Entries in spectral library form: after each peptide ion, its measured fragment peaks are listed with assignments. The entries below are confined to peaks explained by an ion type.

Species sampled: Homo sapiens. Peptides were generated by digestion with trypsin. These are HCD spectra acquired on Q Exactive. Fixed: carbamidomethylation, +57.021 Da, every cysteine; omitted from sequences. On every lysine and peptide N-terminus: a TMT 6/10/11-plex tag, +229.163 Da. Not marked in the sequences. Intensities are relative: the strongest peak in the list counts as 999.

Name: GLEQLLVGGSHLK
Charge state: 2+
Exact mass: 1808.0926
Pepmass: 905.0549
m/z  intensità  assegnazione
230.170  999  whole tag
110.072  560  immonium H
376.275  483  y(1)
770.462  315  b(5)
657.376  288  b(4)
827.494  252  y(6)
529.318  234  b(3)
287.191  215  b(1)
489.359  203  y(2)
883.543  188  b(6)
400.275  159  b(2)
372.281  127  a(2)
926.563  109  y(7)
982.613  96  b(7)
626.420  92  y(3)
742.467  82  a(5)
501.323  62  a(3)
629.380  55  a(4)
$$$$
Match confidence: 99%